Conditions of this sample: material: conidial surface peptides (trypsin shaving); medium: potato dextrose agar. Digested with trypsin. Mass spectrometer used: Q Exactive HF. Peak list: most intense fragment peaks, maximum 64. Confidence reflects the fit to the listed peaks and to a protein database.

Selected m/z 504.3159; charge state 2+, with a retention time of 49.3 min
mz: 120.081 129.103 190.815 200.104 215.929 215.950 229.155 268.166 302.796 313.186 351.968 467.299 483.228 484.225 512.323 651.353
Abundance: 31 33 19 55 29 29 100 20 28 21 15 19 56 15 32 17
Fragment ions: y2+ at 229.155 | b2+ at 200.104 | b3+ at 313.186 | b5+ at 512.323 | internal PGI at 268.166
Interpretation: AQLKAPGILP
ID confidence: 65%
Close rivals: AQIKAPGILP 5%
Mass alone cannot separate the I and L versions.
Precursor neutral mass: 1006.617 Da